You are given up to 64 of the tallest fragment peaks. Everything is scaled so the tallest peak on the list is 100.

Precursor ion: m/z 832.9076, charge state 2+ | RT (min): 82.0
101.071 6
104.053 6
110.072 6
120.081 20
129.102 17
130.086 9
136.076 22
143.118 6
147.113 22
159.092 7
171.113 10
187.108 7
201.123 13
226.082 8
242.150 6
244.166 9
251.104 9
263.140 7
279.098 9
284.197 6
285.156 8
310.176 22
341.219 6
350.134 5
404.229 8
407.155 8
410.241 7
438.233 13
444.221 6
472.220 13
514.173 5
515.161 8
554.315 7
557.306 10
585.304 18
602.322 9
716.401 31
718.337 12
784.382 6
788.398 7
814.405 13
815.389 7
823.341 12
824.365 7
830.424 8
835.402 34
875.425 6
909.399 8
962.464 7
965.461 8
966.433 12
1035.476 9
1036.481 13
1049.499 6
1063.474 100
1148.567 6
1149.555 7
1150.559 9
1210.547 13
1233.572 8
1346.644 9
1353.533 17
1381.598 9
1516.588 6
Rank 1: GLLGNFPGPFEEEMK [high]
Calculated monoisotopic mass: 1663.7916 Da
Precursor error: +5.4 ppm
Share of listed intensity explained: 39%
Backbone bonds with an ion: 8 of 14
Source protein: Acid ceramidase (ASAH1, Q13510)
Precursor neutral mass: 1663.801 Da
Peptide ends: one end was not made by the enzyme
Residues whose order the peaks leave open: G1-L2, P9-M14
Matched peaks:
104.05 immonium M
120.08 immonium F
129.10 y1-H2O
130.09 y1-NH3
143.12 a2
147.11 y1
171.11 b2
284.20 b3
285.16 internal LGN
341.22 b4
438.23 b5-NH3
585.30 b6-NH3
602.32 b6
909.40 y7
966.43 y8
1063.47 y9
1210.55 y10
1381.60 y12

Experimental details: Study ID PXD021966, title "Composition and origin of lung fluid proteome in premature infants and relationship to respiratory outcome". organism=Homo sapiens. Experimental condition: material: tracheal aspirate; clinical group: intubated premature infant with lung injury. The digestion used trypsin. Instrument used: Q Exactive. Fragmentation used: HCD.